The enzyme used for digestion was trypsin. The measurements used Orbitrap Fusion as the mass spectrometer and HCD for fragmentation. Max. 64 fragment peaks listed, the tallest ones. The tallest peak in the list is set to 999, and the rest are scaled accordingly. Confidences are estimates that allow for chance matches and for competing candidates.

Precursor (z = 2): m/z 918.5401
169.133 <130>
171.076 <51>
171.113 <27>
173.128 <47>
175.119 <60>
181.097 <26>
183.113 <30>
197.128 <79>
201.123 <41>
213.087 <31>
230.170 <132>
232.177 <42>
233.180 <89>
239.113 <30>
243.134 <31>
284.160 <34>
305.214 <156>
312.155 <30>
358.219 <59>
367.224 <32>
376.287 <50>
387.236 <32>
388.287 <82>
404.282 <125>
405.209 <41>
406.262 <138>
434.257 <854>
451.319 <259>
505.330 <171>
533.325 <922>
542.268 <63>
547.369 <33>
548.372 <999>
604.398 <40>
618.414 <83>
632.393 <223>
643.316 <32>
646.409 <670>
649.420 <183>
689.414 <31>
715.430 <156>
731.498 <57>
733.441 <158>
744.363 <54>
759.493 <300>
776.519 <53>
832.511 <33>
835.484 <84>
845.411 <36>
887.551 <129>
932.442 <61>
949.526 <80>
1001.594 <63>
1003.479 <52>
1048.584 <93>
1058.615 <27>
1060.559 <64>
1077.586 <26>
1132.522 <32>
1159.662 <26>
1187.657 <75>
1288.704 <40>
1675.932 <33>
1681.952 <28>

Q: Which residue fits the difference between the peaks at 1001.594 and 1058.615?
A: The interval measures 57.021 and matches glycine (G), residue mass 57.021.

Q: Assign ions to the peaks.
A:
451.319,y1 +K(+304.21)
548.372,y2 +P
649.420,y3 +T
835.484,y5 +GE
949.526,y6 +N
1077.586,y7 +Q
434.257,b1 +(+304.21)-E
533.325,b2 +V
646.409,b3 +L
759.493,b4 +L
887.551,b5 +Q
1001.594,b6 +N
1058.615,b7 +G
1187.657,b8 +E
1288.704,b9 +T
632.393,y3-NH3
1060.559,y7-NH3
406.262,a1
505.330,a2
618.414,a3
731.498,a4
1159.662,a8
305.214,cleaved tag

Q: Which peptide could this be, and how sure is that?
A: (+304.21)-EVLLQNGETPK(+304.21)
Assignment confidence: 99%